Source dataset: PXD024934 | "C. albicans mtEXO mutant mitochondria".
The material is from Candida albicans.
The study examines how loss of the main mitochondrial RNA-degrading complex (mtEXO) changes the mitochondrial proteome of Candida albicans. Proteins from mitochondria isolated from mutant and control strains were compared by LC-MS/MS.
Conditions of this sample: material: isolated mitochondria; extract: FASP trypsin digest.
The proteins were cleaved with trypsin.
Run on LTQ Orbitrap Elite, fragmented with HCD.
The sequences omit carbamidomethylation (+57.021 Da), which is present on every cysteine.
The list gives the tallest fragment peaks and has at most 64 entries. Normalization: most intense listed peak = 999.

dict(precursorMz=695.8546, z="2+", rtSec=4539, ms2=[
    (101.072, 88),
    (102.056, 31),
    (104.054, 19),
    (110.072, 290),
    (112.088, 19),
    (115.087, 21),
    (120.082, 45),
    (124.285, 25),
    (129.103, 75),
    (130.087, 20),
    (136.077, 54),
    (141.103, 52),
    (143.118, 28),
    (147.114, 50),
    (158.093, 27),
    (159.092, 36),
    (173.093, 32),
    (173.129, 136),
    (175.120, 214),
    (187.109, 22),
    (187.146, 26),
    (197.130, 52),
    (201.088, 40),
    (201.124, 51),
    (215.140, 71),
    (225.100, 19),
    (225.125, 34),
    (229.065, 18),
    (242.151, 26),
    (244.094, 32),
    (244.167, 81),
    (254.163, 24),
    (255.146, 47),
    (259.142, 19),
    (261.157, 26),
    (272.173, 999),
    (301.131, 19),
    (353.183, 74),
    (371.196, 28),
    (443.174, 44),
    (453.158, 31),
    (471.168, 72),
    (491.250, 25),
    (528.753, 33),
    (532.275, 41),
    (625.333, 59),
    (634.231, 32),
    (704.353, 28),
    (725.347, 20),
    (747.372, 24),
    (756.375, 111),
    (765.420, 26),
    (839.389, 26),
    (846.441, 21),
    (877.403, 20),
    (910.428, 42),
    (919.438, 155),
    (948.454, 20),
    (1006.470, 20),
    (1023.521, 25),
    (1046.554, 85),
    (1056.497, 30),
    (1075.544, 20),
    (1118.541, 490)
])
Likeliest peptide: SLDQTVDSVAMPK
ID confidence: fairly confident
Modified residues: none
Calculated monoisotopic mass: 1389.6810 Da
Explained intensity: 13%
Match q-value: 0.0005
Protein: Mdg1p (MDG1, A0A1D8PFV7)
Position in protein: 419-431
Taxon: Candida albicans
Neutral mass: 1389.695 Da
Matched peaks:
* 101.072 = immonium Q
* 104.054 = immonium M
* 129.103 = y1-H2O
* 130.087 = y1-NH3
* 147.114 = y1
* 173.129 = a2
* 201.124 = b2
* 244.167 = y2
* 747.372 = y7
* 846.441 = y8
* 1075.544 = y10